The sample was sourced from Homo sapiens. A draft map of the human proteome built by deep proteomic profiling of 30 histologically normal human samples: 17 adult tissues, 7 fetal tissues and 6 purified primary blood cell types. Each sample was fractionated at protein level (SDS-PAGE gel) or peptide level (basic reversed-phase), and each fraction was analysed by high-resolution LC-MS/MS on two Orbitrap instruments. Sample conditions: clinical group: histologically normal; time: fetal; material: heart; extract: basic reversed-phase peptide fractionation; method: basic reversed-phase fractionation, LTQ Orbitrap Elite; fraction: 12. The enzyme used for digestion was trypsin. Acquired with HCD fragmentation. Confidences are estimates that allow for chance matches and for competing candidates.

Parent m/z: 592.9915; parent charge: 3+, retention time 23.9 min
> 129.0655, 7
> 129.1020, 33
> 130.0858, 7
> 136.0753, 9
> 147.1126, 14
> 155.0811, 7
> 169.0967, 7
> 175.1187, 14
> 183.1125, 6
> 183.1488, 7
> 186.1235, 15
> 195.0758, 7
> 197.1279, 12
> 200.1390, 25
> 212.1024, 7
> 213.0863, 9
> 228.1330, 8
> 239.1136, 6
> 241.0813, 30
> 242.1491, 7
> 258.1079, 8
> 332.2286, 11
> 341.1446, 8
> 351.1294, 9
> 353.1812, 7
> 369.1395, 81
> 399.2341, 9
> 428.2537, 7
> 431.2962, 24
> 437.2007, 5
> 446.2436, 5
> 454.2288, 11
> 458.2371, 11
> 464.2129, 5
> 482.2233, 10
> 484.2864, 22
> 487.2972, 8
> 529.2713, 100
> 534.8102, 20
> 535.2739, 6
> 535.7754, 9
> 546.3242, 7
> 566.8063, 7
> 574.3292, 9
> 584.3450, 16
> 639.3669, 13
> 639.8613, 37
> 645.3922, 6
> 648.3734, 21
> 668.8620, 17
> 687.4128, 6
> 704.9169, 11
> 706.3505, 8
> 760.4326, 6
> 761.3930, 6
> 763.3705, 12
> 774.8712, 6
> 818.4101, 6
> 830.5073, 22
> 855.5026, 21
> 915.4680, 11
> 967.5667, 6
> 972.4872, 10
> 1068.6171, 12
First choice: [Gln->pyro-Glu]-QEQIQVTHGKVDVGKK (prob. 0.99)
Modified residues: cyclisation to pyroglutamate on the N-terminus; Molecular formula: C77H129N23O25; Precursor mass error: -0.2 ppm; Explained intensity: 58%; Bonds covered: 12 of 15; Protein's organism: Homo sapiens; Precursor neutral mass: 1775.953 Da
Fragment ions:
369.14: b3
639.86: y12-NH3 2+
129.10: y1-H2O
241.08: b2
200.14: int(QV-CO)
431.30: y4
484.29: y9 2+
830.51: y8
648.37: y12 2+
534.81: y10 2+
584.35: y11 2+
186.12: int(GK)
147.11: y1
639.37: y12-H2O 2+
1068.62: y10
704.92: y13 2+
454.23: a4
332.23: y3
482.22: b4
351.13: b3-H2O
213.09: a2
341.14: a3
258.11: int(EQ)
228.13: int(QV)
242.15: int(QI)
130.09: y1-NH3
546.32: y5
239.11: int(TH)
645.39: y6
967.57: y9
760.43: y14-NH3 2+
464.21: b4-H2O
Likely interfering peptide: AGGSPAPGPETPAISPSKR, charge 3, m/z 592.98; its peaks: b2 129.07, y1 175.12, y4 487.30, y5 574.33, y6 687.41, y8 855.50